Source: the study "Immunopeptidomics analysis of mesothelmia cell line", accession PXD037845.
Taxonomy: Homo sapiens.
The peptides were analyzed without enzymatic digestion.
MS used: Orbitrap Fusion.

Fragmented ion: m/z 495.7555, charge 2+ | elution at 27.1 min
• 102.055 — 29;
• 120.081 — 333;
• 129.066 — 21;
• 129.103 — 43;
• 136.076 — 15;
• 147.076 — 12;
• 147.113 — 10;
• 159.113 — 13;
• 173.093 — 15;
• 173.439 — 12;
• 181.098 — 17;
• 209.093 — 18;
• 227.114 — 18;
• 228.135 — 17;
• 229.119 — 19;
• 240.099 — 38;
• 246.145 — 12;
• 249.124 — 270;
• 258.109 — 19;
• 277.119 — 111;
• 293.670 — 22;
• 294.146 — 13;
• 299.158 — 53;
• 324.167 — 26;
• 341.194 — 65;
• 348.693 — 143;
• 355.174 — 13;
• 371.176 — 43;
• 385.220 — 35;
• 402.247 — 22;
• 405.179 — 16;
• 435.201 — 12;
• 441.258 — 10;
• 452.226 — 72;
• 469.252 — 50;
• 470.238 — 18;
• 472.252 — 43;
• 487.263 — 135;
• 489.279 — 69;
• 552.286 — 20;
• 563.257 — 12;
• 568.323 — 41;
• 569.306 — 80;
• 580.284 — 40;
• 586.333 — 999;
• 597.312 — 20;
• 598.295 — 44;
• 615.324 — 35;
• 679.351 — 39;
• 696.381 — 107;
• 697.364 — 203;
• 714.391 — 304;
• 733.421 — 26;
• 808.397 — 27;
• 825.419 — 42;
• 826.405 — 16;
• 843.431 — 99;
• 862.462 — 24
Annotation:
y2	246.145
y3	402.247
y4	489.279
y5	586.333
y5^2+	293.670
y6	714.391
y7	843.431
b2	277.119
b3	405.179
y2-18	228.135
y2-17	229.119
y3-17	385.220
y4-17	472.252
y5-18	568.323
y5-17	569.306
y6-18	696.381
y6-17	697.364
y6-18^2+	348.693
y7-18	825.419
y7-17	826.405
a2	249.124
int. EQ-18	240.099
int. EQ	258.109
int. PSR	341.194
int. QPSR	469.252
immonium E	102.055
immonium F	120.081
Proposed peptide: FEQPSRQV [confident]
Monoisotopic mass: 989.4930 Da
Intensity explained: 79%
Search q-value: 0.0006
Protein match: CDP-diacylglycerol--glycerol-3-phosphate 3-phosphatidyltransferase, mitochondrial (PGS1, Q32NB8)
Position in protein: 534-541